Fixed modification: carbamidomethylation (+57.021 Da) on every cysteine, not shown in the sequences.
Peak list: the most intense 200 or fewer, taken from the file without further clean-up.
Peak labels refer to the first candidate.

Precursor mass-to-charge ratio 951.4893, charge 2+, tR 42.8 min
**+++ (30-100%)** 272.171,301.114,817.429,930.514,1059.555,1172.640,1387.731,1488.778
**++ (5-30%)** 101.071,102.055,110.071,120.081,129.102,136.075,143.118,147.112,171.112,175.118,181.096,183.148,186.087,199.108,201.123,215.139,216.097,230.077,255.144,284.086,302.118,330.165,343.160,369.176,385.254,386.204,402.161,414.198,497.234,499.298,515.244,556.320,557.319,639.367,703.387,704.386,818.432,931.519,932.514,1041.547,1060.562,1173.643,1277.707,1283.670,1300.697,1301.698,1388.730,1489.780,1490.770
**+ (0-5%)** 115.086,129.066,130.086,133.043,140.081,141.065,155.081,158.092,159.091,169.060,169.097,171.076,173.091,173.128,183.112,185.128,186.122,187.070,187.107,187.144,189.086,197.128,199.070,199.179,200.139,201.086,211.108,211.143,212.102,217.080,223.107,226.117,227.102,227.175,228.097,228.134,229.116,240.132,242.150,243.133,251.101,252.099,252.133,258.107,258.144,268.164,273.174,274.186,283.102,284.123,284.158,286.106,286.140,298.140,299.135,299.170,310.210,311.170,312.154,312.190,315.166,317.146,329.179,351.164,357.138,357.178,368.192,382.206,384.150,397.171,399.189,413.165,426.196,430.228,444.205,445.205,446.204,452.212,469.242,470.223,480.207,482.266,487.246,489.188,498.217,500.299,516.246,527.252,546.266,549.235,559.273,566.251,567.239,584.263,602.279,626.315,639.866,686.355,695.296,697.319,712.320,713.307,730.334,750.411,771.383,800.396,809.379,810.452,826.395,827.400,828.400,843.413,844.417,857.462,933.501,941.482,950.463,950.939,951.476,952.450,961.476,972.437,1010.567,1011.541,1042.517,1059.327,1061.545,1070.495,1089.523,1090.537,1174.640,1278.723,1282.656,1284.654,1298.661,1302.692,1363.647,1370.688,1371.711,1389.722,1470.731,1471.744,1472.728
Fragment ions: 101.07 (immonium Q) | 102.06 (immonium E) | 120.08 (immonium F) | 158.09 (a2) | 169.06 (b2-NH3) | 171.08 (internal-TS-H2O) | 175.12 (y1) | 183.15 (internal-LP-CO) | 186.09 (b2) | 187.14 (internal-IT-CO) | 189.09 (internal-TS) | 197.13 (internal-IT-H2O) | 200.14 (internal-IN-CO) | 201.12 (internal-DI-CO) | 211.14 (internal-LP) | 215.14 (internal-IT) | 216.10 (internal-SQ) | 228.13 (internal-IN) | 229.12 (internal-DI) | 230.08 (internal-ND) | 242.15 (internal-QL) | 243.13 (internal-LE) | 255.14 (y2-NH3) | 272.17 (y2) | 273.17 (y2 isotope) | 283.10 (b3-H2O) | 284.09 (b3-NH3) | 299.14 (internal-TSQ-H2O) | 301.11 (b3) | 302.12 (b3 isotope) | 311.17 (internal-SQL-H2O) | 312.15 (internal-DIT-H2O) | 317.15 (internal-TSQ) | 329.18 (internal-SQL) | 330.17 (internal-DIT) | 343.16 (internal-NDI) | 357.18 (internal-EIN) | 382.21 (internal-GNLP) | 385.25 (y3) | 386.20 (a4) | 397.17 (b4-NH3) | 414.20 (b4) | 430.23 (internal-ITSQ) | 444.21 (internal-NDIT) | 482.27 (y4-NH3) | 497.23 (b5-H2O) | 498.22 (b5-NH3) | 499.30 (y4) | 500.30 (y4 isotope) | 515.24 (b5) | 516.25 (b5 isotope) | 556.32 (y5) | 557.32 (y5 isotope) | 584.26 (b6-H2O) | 602.28 (b6) | 686.36 (y6-NH3) | 703.39 (y6) | 704.39 (y6 isotope) | 712.32 (b7-H2O) | 713.31 (b7-NH3) | 730.33 (b7) | 800.40 (y7-NH3) | 817.43 (y7) | 818.43 (y7 isotope) | 826.40 (b8-NH3) | 827.40 (b8-NH3 isotope) | 828.40 (b8-NH3 2nd isotope) | 843.41 (b8) | 844.42 (b8 isotope) | 930.51 (y8) | 931.52 (y8 isotope) | 932.51 (y8 2nd isotope) | 1041.55 (y9-H2O) | 1059.56 (y9) | 1060.56 (y9 isotope) | 1172.64 (y10) | 1173.64 (y10 isotope) | 1174.64 (y10 2nd isotope) | 1283.67 (y11-NH3) | 1300.70 (y11) | 1301.70 (y11 isotope) | 1302.69 (y11 2nd isotope) | 1387.73 (y12) | 1388.73 (y12 isotope) | 1389.72 (y12 2nd isotope) | 1471.74 (y13-NH3) | 1488.78 (y13) | 1489.78 (y13 isotope)
Best hit: ANDITSQLEINFGNLPR
P(correct): 99%
Modifications: none
Monoisotopic mass: 1900.9643 Da
Precursor error: -0.1 ppm
Share of listed intensity explained: 73%
Protein's organism: Homo sapiens
Precursor neutral mass: 1900.964 Da
Order not fixed by the main ion series: A1-N2

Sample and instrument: The sample is from Homo sapiens. How were the ions fragmented? By HCD.